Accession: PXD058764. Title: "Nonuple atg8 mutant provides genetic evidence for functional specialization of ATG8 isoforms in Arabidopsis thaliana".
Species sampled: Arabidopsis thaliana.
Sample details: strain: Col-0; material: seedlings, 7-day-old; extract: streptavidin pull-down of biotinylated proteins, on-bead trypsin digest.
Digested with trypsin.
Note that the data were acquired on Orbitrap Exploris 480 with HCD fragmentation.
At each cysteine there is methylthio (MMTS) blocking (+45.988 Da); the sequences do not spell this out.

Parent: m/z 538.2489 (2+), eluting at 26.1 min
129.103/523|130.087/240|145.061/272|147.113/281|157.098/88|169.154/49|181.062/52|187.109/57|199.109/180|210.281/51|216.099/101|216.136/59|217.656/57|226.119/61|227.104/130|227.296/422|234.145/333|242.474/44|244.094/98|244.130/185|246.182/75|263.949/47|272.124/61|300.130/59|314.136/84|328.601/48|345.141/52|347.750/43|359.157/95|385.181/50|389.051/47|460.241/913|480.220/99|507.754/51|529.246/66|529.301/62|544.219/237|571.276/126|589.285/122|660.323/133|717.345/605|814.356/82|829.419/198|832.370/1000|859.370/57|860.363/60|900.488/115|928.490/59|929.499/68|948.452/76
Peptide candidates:
  SGVDGAEPESK - 0.99
Modifications: none
Elemental formula: C43H70N12O20
Error: +0.3 ppm
Share of listed intensity explained: 71%
Bonds covered: 8 of 10
Protein: Large ribosomal subunit protein cL37 (PSRP5, Q9LER7)
Residues: 68-78
Organism: Arabidopsis thaliana
Precursor neutral mass: 1074.483 Da
Order not fixed by the main ion series: S1-G2, P8-E9
Explained peaks:
129.10,y1-18
130.09,y1-17
145.06,b2
147.11,y1
157.10,internal GV
199.11,internal EP-28
216.14,a3
226.12,b3-18
227.10,internal EP
234.15,y2
244.09,internal DGA
244.13,b3
272.12,internal GVD
314.14,internal PES
359.16,b4
460.24,y4
529.25,p-18^2+
571.28,y5-18
589.29,y5
660.32,y6
717.35,y7
814.36,y8-18
832.37,y8